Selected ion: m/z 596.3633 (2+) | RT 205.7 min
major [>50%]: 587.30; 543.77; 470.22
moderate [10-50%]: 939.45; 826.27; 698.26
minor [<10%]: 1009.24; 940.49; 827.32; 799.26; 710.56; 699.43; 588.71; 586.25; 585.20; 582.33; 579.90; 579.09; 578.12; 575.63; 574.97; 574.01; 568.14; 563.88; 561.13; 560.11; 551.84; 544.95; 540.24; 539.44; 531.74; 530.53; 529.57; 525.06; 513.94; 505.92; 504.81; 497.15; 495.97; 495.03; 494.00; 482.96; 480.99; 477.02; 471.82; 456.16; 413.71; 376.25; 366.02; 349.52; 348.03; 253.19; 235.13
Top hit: [TMT6plex]-ELLIQIFS (confidence 0.98)
Modified residues: a TMT 6/10/11-plex tag on the N-terminus
Monoisotopic mass: 1190.7114 Da
Precursor error: +0.6 ppm
Bonds covered: 4 of 7
Protein: Ribosome biogenesis protein BRX1 homolog (BRIX1, Q8TDN6)
Taxon: Homo sapiens
Neutral mass: 1190.712 Da
Residues the ladder does not order: E1-L3, F7-S8
Ion assignments:
ion	m/z
parent-H2O++	587.30
b6	939.45
b5	826.27
b4	698.26
y2	253.19
b6 isotope	940.49
y4	494.00
b5 isotope	827.32
b3	585.20
y3	366.02
y3-H2O	348.03
y4 isotope	495.03
b4 isotope	699.43

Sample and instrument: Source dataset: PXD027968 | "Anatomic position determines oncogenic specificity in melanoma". The sample was sourced from Homo sapiens. Recorded for this sample: strain: WM3918; material: melanoma cells; genotype: CRKL overexpression; extract: anti-V5 immunoprecipitation; multiplexed groups: V5-tagged CRKL bait (6 replicates) and untagged CRKL control (5 replicates). Enzyme used for proteolysis: trypsin. MS2 spectra: CID, acquired on Orbitrap Fusion Lumos. MS2 resolution: low (0.5 m/z tolerance).